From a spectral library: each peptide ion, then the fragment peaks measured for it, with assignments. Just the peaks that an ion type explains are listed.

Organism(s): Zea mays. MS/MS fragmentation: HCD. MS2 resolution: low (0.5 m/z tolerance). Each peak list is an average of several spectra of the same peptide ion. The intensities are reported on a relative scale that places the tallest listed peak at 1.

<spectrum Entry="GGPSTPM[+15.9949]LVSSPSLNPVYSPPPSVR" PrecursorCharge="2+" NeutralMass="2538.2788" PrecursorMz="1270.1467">
<mz_values>175.12 361.28 555.38 652.42 653.47 739.42 902.62 1098.66 1099.58 1212.68 1509.84 1510.93 1596.93 1597.87 1683.89 1684.96 1782.96</mz_values>
<intensity_values>0.233 0.193 0.216 1.000 0.214 0.584 0.256 0.553 0.244 0.244 0.939 0.515 0.320 0.176 0.816 0.378 0.210</intensity_values>
<label>"y_1" "y_3" "y_5" "y_6" "y_6 isotope" "y_7" "y_8" "y_10" "y_10 isotope" "y_11" "y_14" "y_14 isotope" "y_15" "y_15 isotope" "y_16" "y_16 isotope" "y_17"</label>
</spectrum>
P(correct): 0.99

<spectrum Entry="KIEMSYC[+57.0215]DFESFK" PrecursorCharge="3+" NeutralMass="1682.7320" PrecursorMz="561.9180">
<mz_values>136.03 147.11 294.22 381.24 492.30 502.39 510.34 571.36 589.33 657.44 752.45 772.45 773.43 932.48 1009.47 1010.48</mz_values>
<intensity_values>1.000 0.337 0.158 0.236 0.155 0.151 0.201 0.197 0.274 0.265 0.170 0.481 0.153 0.320 0.339 0.139</intensity_values>
<label>"Y immonium" "y_1" "y_2" "y_3" "y_4-H2O" "b_4" "y_4" "b_5-H2O" "b_5" "y_5" "b_6" "y_6" "y_6 isotope" "y_7" "b_8-H2O" "b_8-H2O isotope"</label>
</spectrum>
P(correct): 0.99